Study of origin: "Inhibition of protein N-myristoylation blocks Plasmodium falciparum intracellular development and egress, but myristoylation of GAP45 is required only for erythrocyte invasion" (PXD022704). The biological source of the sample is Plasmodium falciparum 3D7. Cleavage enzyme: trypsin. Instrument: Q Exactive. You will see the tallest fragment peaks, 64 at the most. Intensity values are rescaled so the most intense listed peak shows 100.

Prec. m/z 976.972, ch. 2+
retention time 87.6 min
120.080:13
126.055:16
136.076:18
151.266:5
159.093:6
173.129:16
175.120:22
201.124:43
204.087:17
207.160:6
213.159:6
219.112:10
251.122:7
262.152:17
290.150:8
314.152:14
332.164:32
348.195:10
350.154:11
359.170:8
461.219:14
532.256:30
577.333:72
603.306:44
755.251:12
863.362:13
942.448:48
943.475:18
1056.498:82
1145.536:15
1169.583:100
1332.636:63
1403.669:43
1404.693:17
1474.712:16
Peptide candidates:
  SLMFAAYLNSYDTTLSR: confident
PTMs: none
Theoretical neutral mass: 1951.9350 Da
Cleavages seen: 11 of 16
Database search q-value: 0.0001
Protein's organism: Plasmodium falciparum
Precursor neutral mass: 1951.929 Da
Fragment assignments: y1 at 175.12, y2 at 262.15, y5 at 577.33, y8 at 942.45, y9 at 1056.50, y10 at 1169.58, y11 at 1332.64, y12 at 1403.67, y13 at 1474.71, b2 at 201.12, b3 at 332.16, b3-18 at 314.15, b4-18 at 461.22, b5-18 at 532.26, b6-18 at 603.31, a2 at 173.13, internal FA at 219.11, internal FAA at 290.15, internal AYL at 348.20, internal MFA at 350.15, F immonium at 120.08, Y immonium at 136.08